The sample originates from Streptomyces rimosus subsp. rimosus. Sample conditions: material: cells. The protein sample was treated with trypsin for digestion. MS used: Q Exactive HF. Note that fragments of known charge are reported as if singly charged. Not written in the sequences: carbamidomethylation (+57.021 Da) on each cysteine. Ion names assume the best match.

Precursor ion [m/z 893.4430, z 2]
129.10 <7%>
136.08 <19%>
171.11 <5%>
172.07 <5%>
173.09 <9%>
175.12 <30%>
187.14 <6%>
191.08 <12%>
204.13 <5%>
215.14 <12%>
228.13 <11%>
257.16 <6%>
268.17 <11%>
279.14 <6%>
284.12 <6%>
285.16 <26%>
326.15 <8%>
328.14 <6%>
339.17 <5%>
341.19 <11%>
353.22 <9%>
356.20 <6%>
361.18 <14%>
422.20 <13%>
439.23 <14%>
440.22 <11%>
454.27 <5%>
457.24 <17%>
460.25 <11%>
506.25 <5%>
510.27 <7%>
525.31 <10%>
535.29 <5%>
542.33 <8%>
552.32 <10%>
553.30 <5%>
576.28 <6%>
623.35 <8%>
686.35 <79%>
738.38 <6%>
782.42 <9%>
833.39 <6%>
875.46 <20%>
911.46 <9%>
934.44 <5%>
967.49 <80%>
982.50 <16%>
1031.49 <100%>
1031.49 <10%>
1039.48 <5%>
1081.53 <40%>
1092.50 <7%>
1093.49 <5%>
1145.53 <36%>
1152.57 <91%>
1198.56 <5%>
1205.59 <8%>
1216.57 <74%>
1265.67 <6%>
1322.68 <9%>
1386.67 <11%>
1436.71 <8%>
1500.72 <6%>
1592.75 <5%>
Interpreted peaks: {"y1": 175.12, "y3": 361.18, "y4": 460.25, "y6": 686.35, "y7": 833.39, "y8": 934.44, "y9": 1031.49, "y10": 1145.53, "y11": 1216.57, "y13": 1386.67, "y14": 1500.72, "b2": 173.09, "b5": 457.24, "y9-CH4SO": 967.49, "y10-CH4SO": 1081.53, "y11-CH4SO": 1152.57, "y11-H2O": 1198.56, "y13-CH4SO": 1322.68, "y14-CH4SO": 1436.71, "b3-H2O": 268.17, "b5-H2O": 439.23, "b5-NH3": 440.22, "b6-H2O": 552.32, "b6-NH3": 553.30, "b7-H2O": 623.35, "b8-NH3": 738.38, "int(GI)": 171.11, "int(NG)": 172.07, "int(TI-CO)": 187.14, "int(TI)": 215.14, "int(IN)": 228.13, "int(ING)": 285.16, "int(NGIA)": 356.20}
Candidates, best first:
  ATINGIANPTM(ox)PEVGER	99%
Elemental formula: C74H124N22O27S; Calculated mass: 1784.8727 Da; Mass error: -0.7 ppm; Explained intensity: 75%; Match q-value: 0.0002; Residues whose order the peaks leave open: A1-T2, P12-E13, G15-E16